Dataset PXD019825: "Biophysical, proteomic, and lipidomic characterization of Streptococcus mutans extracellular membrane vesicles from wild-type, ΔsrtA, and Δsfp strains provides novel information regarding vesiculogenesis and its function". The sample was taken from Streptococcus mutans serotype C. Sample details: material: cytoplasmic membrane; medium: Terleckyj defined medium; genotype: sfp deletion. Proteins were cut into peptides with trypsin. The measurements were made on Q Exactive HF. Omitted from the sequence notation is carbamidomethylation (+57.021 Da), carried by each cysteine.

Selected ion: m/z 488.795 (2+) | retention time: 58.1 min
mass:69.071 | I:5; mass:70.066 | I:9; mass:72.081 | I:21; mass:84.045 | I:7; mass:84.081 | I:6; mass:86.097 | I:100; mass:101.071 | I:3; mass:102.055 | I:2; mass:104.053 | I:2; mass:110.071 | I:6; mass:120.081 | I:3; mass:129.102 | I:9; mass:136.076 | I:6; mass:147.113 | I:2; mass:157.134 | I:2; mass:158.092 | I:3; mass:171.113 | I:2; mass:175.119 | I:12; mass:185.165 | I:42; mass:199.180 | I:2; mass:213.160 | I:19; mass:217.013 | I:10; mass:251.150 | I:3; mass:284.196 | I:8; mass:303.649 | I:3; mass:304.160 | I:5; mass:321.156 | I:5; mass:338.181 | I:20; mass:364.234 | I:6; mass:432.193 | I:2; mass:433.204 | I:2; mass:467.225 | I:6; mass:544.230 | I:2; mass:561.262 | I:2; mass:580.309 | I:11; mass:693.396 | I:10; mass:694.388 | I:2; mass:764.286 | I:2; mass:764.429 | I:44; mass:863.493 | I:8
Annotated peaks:
y1 +R: 175.119
y2 +Y: 338.181
y3 +E: 467.225
y4 +I: 580.309
y5 +L: 693.396
y6 +A: 764.429
y7 +V: 863.493
b2 +IV: 213.160
b3 +A: 284.196
y1-NH3: 158.092
y2-NH3: 321.156
a2: 185.165
internal VA: 171.113
immonium V: 72.081
immonium E-H2O: 84.045
immonium L/I: 86.097
immonium E: 102.055
immonium Y: 136.076
Leading candidate: IVALIEYR (confident)
Modifications: none; Formula: C46H77N11O12; Calculated monoisotopic mass: 975.5753 Da; Intensity explained: 79%; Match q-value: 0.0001; Organism: Streptococcus mutans; Precursor neutral mass: 975.575 Da